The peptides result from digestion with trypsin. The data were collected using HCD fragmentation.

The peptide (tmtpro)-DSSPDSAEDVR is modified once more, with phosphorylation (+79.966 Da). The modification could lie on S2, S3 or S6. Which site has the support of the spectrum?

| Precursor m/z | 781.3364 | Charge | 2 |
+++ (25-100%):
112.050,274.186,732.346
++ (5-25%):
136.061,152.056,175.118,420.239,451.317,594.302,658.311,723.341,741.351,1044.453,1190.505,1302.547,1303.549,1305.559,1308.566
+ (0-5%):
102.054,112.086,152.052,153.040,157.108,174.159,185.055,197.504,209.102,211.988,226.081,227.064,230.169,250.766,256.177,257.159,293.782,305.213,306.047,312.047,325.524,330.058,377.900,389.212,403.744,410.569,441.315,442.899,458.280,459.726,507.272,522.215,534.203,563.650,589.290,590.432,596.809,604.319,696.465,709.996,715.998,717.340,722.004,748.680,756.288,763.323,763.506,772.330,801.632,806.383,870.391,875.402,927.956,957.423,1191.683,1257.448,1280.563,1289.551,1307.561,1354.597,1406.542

Judged by b3 at 594.302, y6 at 756.288 and b5 at 806.383, the fit is to S6 and not to S3. Looking at b3 at 594.302, y6 at 756.288 and b5 at 806.383, the match is with S6, not with S2. S6 is the site: (tmtpro)-DSSPDS(ph)AEDVR.

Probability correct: 99%
Assigned peaks: 732.346 [precursor-H3PO4++], 274.186 [y2], 1190.505 [b9-H3PO4], 1044.453 [y10-H3PO4], 175.118 [y1], 420.239 [b1], 594.302 [b3], 658.311 [y6-H3PO4], 305.213 [tag ion], 875.402 [b6-H3PO4], 870.391 [y8-H3PO4], 589.290 [y5], 257.159 [y2-NH3], 102.054 [Imm-E], 806.383 [b5], 772.330 [precursor-H2O++], 112.086 [Imm-R-NH3], 957.423 [y9-H3PO4], 756.288 [y6], 256.177 [y2-H2O], 389.212 [y3], 507.272 [b2], 157.108 [y1-H2O]